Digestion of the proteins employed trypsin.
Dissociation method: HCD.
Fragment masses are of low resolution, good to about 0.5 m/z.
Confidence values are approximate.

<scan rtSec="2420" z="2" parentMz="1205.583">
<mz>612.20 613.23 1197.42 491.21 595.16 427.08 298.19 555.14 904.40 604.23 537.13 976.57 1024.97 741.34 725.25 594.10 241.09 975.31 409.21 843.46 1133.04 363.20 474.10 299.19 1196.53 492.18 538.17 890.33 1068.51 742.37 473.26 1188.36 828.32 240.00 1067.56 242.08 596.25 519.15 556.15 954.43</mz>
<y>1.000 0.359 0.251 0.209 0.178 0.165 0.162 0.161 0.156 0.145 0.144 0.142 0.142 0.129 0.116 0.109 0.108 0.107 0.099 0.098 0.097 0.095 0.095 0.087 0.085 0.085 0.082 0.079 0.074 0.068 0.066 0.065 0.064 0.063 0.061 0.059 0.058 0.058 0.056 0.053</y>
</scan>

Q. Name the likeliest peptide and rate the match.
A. (-17.03)-QGEEQGLKPAADLDFSHIQSEK
P(correct): 99%

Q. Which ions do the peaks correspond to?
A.
298.19,b3
363.20,y3
409.21,b4-H2O
427.08,b4
473.26,y4-H2O
474.10,y4-NH3
491.21,y4
492.18,y4+i
537.13,b5-H2O
555.14,b5
556.15,b5+i
594.10,b6-H2O
595.16,b6-NH3
596.25,b6-NH3+i
604.23,y5
612.20,b6
613.23,b6+i
725.25,b7
741.34,y6
742.37,y6+i
828.32,y7
843.46,y15²⁺
975.31,y8
1196.53,precursor-H2O²⁺